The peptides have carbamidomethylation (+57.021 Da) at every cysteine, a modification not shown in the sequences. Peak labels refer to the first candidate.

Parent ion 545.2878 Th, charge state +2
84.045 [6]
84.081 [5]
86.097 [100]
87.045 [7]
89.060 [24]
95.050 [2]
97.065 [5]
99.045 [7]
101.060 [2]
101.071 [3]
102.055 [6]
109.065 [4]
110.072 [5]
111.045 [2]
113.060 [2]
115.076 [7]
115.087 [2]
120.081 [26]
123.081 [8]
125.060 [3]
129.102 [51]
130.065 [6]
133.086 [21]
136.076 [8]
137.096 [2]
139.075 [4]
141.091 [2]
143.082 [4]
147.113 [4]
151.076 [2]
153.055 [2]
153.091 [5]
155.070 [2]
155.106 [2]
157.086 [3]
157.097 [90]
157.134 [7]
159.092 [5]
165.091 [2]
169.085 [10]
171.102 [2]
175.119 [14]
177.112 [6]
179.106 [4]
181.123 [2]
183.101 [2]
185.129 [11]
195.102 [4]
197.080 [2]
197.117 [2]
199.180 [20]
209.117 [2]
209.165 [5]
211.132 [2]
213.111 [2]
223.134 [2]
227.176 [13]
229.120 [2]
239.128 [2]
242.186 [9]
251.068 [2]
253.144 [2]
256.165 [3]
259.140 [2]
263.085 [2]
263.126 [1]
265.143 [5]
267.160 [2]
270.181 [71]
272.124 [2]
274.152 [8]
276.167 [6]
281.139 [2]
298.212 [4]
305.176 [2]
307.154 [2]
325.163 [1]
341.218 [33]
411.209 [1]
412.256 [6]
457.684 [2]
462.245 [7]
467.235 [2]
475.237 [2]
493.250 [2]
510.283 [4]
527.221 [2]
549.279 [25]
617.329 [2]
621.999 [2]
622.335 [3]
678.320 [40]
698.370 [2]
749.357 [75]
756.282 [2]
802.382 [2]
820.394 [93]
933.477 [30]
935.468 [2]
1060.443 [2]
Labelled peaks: 84.045 imm E-18; 86.097 imm L/I; 102.055 imm E; 115.087 int(AA-28); 129.102 a1; 143.082 int(AA); 157.097 b1; 157.134 int(LA-28); 159.092 imm W; 175.119 y1; 185.129 int(LA); 242.186 a2; 256.165 int(LAA); 259.140 y2-17; 270.181 b2; 272.124 int(AAE); 276.167 y2; 341.218 b3; 412.256 b4; 462.245 y3; 549.279 y4; 678.320 y5; 749.357 y6; 802.382 y7-18; 820.394 y7; 933.477 y8
Candidate peptides:
1) [Carbamyl]-LLAAESWTR | very high, 99%
Mods: carbamylation on the N-terminus
Chemical formula: C48H76N14O15
Calculated mass: 1088.5615 Da
Precursor error: -0.4 ppm
Cleavages seen: 8 of 8

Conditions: Sampled organism(s): Homo sapiens. The sample: strain: U2OS; treatment: untreated; time: 0 h; extract: His10-SUMO-2 conjugate purification (denaturing). The proteins had been digested by trypsin. The experiment used HCD for fragmentation.